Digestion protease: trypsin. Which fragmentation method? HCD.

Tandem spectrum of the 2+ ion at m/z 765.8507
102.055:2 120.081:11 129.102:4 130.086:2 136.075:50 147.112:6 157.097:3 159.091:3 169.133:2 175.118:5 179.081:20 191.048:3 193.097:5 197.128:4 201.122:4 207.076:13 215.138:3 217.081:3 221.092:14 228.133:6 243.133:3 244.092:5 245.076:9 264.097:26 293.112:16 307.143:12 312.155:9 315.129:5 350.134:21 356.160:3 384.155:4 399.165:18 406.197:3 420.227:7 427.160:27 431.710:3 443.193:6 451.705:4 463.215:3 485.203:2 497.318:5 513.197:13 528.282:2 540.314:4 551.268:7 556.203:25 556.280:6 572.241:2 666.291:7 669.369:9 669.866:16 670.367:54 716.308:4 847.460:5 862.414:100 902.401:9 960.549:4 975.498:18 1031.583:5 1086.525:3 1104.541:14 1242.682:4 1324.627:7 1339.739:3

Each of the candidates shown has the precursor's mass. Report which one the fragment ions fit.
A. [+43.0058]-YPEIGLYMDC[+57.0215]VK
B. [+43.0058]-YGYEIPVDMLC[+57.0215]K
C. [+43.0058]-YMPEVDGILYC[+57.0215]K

B

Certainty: 99%
Annotated peaks: imm E 102.055 | y1-H2O 129.102 | y1-NH3 130.086 | imm Y 136.075 | y1 147.112 | internal-PV-CO 169.133 | a1 179.081 | internal-GY-CO 193.097 | internal-PV 197.128 | b1 207.076 | internal-EI-CO 215.138 | internal-GY 221.092 | internal-EI 243.133 | b2 264.097 | internal-YE 293.112 | y2 307.143 | internal-PVD 312.155 | internal-GYE 350.134 | a3 399.165 | internal-YEI 406.197 | y3 420.227 | b3 427.160 | y7²⁺ 431.710 | internal-PVDM 443.193 | internal-GYEI 463.215 | y4 551.268 | b4 556.203 | internal-PVDML 556.280 | y5 666.291 | internal-PVDMLC[+57.0215] 716.308 | y7 862.414 | y8 975.498 | y9-H2O 1086.525 | y9 1104.541 | y11 1324.627